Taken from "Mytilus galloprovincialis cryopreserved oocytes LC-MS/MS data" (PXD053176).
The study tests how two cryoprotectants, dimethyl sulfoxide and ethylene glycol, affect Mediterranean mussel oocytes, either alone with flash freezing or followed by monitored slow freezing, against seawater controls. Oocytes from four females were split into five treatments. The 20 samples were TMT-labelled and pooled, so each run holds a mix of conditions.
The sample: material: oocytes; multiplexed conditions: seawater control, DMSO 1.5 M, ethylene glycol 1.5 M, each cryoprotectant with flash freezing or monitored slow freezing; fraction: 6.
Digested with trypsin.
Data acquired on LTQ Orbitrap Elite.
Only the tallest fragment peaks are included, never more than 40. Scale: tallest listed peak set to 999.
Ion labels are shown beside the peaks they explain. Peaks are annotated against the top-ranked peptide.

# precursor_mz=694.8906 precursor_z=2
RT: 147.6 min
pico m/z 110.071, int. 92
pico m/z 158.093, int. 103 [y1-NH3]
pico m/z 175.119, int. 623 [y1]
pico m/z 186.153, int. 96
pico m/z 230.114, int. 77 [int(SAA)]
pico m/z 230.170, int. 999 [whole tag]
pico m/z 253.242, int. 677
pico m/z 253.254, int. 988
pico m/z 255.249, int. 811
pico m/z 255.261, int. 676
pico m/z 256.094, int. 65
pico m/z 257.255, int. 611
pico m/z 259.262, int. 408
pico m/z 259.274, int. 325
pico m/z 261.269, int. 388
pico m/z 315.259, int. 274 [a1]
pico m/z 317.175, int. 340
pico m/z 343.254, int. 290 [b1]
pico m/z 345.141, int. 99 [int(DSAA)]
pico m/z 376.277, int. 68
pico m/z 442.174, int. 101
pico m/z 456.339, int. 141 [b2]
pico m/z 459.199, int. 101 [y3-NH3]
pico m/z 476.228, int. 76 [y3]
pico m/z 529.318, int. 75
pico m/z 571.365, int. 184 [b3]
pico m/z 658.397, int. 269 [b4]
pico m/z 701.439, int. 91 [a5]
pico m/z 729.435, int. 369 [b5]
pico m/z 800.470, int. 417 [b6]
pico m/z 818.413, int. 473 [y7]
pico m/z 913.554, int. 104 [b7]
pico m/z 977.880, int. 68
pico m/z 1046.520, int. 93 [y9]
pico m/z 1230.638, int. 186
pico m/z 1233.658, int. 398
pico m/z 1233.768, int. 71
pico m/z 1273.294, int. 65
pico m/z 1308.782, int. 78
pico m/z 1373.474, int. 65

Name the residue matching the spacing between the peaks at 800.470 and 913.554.
Here the gap is 113.084, a match for leucine or isoleucine (L/I) with its residue mass of 113.084.

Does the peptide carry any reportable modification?
Yes, as follows: a TMT 6/10/11-plex tag on the N-terminus.

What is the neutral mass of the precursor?
The expression (m/z − 1.00728) × 2 evaluates to 1387.767 Da.

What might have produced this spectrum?
(tmt)-LLDSAALWDR [0.99]

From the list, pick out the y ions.
y1, y3, y7 and y9.

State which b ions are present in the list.
b1, b2, b3, b4, b5, b6 and b7.